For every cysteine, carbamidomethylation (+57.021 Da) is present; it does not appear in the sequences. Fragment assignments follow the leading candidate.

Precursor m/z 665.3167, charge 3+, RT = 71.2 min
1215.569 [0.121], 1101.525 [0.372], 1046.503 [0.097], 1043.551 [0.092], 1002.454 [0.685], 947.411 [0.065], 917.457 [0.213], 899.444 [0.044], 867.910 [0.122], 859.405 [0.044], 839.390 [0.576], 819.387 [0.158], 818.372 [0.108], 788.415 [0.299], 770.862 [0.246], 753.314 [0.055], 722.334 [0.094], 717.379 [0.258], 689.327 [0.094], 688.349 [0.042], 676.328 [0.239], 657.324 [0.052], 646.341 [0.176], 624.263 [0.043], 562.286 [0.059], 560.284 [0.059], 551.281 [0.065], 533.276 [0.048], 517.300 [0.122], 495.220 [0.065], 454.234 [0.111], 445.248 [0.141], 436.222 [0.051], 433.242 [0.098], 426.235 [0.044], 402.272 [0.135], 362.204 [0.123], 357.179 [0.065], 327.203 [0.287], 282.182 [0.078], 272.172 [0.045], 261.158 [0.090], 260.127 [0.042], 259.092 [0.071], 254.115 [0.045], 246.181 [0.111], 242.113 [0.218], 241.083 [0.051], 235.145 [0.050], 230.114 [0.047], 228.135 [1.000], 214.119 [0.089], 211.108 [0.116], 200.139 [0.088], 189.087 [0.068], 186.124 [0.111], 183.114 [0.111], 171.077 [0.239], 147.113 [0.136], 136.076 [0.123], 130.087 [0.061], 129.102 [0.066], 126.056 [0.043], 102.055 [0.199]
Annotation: y1 +K at 147.11 | y2 +V at 246.18 | y4 +GV at 402.27 | y5 +N[Deamidated] at 517.30 | y6 +E at 646.34 | y7 +A at 717.38 | y8 +A at 788.42 | y9 +E at 917.46 | y10 +E at 1046.50 | y14^2 at 722.33 | y15^2 +P at 770.86 | y17^2 +PP at 867.91 | b2 +TS at 189.09 | b3 +A at 260.13 | b4 +P at 357.18 | b5 +P at 454.23 | b6 +P at 551.28 | y1-18 at 129.10 | y1-17 at 130.09 | y9-18 at 899.44 | y17-17^2 at 859.41 | b2-18 at 171.08 | b3-18 at 242.11 | b5-18 at 436.22 | b6-18 at 533.28 | a5 at 426.24 | int PPGNE at 495.22 | int PPPPGN at 560.28 | int PPGNEE at 624.26 | imm E at 102.06
Peptide: TSAPPPPGNEEEAAEN[Deamidated]GVVK, secure
Formula: C84H132N22O34; Theoretical neutral mass: 1992.9276 Da; Error: +0.3 ppm; Explained intensity: 39%; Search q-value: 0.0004; Measured neutral mass: 1992.928 Da; Residues the ladder does not order: T1-S2, P7-E10, G17-V18

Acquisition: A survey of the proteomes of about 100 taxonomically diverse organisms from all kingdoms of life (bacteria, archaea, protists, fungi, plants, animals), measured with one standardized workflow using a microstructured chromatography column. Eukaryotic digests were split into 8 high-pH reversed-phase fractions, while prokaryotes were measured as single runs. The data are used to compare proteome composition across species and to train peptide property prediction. Sample details: organism: Gallus gallus; fraction: high-pH fraction 7. Proteins were digested with trypsin. Fragmentation: HCD; instrument: Q Exactive.